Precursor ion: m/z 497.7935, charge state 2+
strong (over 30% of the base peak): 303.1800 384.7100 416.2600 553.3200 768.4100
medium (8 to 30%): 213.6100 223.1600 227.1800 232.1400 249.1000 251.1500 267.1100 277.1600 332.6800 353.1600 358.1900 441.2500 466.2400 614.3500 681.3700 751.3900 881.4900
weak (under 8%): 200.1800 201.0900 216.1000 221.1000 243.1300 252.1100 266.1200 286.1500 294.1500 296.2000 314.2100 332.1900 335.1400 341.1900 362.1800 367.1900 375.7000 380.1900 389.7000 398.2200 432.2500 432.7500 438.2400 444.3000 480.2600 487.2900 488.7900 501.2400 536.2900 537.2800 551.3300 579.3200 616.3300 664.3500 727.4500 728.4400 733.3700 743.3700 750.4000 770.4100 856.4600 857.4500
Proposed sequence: LLSQHLAGR
Probability: 99%
Other contenders: none close
Chemical formula: C43H75N15O12 | Theoretical neutral mass: 993.5720 Da | Precursor error: +0.5 ppm | Bonds covered: 7 of 8 | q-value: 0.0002 | Observed mass: 993.572 Da | Specificity: one end was not made by the enzyme | Stretches of unproven order: G8-R9
Annotated peaks: 232.1400 = y2; 303.1800 = y3; 416.2600 = y4; 553.3200 = y5; 277.1600 = y5 2+; 681.3700 = y6; 341.1900 = y6 2+; 768.4100 = y7; 384.7100 = y7 2+; 881.4900 = y8; 441.2500 = y8 2+; 314.2100 = b3; 579.3200 = b5; 286.1500 = y3-NH3; 536.2900 = y5-NH3; 664.3500 = y6-NH3; 332.6800 = y6-NH3 2+; 750.4000 = y7-H2O; 751.3900 = y7-NH3; 375.7000 = y7-H2O 2+; 432.2500 = y8-H2O 2+; 296.2000 = b3-H2O; 551.3300 = a5; 488.7900 = precursor-H2O 2+; 251.1500 = int HL; 466.2400 = int LSQH; 432.7500 = y8-H2O 2+ isotope

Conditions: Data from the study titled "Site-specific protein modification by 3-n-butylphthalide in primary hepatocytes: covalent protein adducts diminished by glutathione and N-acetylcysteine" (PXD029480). The material is from Rattus norvegicus. Proteolytic enzyme: trypsin. The measurements were made on Q Exactive HF-X.